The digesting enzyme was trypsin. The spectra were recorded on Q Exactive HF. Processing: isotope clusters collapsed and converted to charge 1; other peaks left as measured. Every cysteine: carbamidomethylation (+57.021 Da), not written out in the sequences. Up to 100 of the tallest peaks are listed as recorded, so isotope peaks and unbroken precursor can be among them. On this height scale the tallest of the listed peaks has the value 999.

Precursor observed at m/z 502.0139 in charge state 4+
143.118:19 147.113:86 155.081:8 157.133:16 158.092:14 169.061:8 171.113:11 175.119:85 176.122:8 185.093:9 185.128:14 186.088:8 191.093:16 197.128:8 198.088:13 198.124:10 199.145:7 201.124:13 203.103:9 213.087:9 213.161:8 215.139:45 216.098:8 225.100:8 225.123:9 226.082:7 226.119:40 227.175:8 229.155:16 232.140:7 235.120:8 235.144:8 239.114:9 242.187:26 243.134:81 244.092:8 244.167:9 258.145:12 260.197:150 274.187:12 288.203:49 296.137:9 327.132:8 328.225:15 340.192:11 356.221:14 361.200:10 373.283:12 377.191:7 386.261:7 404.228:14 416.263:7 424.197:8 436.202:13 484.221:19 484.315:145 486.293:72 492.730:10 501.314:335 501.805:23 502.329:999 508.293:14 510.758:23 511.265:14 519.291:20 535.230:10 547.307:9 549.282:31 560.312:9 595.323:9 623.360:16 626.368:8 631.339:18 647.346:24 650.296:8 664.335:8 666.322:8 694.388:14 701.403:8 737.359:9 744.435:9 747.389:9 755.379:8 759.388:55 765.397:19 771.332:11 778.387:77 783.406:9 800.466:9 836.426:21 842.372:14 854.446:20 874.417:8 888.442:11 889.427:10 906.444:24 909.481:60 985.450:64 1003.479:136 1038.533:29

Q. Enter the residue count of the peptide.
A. Peptide length = 20 residues.

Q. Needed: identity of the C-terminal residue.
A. K = lysine.

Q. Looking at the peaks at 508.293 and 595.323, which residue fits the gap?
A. The observed gap, 87.030, agrees with the residue mass of serine (S), 87.032.

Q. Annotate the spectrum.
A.
ion	m/z
a2	143.118
y1	147.113
b2	171.113
internal GGT-H2O	198.088
internal GGT	216.098
internal EGG-H2O	226.082
y2-H2O	242.187
internal EGG	244.092
b3	258.145
y2	260.197
internal ASH	296.137
b4-H2O	377.191
y4	486.293
b5	508.293
y10-H2O²⁺	510.758
b6	595.323
y5	623.360
b7-H2O	664.335
y6	694.388
b8-H2O	765.397
b8	783.406
b9-H2O	836.426
b9	854.446
y9	909.481
y10	1038.533

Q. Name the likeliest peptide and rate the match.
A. VASHISSTAIEGGTAHPELK
Probability: 0.99

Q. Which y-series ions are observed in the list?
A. y1, y2, y4, y5, y6, y9 and y10.